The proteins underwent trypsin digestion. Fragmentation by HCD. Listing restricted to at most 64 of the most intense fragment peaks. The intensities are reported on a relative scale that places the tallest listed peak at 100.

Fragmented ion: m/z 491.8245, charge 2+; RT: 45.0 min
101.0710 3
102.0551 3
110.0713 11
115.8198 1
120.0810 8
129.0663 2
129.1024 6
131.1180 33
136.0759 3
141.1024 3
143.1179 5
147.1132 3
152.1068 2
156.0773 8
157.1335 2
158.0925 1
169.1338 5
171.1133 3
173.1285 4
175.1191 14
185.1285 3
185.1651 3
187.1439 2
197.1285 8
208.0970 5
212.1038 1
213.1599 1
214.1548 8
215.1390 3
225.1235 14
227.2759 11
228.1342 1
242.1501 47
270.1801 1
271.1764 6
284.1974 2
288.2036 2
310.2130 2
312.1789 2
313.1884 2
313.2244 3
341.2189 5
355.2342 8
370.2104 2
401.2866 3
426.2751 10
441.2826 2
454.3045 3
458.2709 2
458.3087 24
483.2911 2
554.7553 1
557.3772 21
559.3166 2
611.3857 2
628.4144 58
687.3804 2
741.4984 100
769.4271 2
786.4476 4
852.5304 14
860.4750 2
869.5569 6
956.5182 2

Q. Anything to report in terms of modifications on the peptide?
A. No modification to report.

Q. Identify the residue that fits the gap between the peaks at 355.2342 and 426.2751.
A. Gap of 71.0409 observed, consistent with residue mass 71.0371 for alanine (A).

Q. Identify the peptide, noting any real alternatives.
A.
1. LQIAVGIIR, 0.99

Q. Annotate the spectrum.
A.
y7 741.4984
y6 628.4144
b2 242.1501
y4 458.3087
y5 557.3772
y8-NH3 852.5304
b2-NH3 225.1235
y1 175.1191
b4 426.2751
b3 355.2342
a2 214.1548
y8 869.5569
y2-NH3 271.1764
internal AV-CO 143.1179
internal IAVG 341.2189
internal AV 171.1133
internal IA 185.1285
imm(Q) 101.0710
y3 401.2866
internal IA-CO 157.1335
y2 288.2036
internal IAV 284.1974
y6-NH3 611.3857
internal QIA 313.1884
y4-NH3 441.2826
y1-NH3 158.0925
internal AVG 228.1342
internal VGI 270.1801

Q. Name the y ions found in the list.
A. y1, y2, y3, y4, y5, y6, y7 and y8.

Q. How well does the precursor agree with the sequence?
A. theoretical_mz=491.8240; error=+1.0 ppm.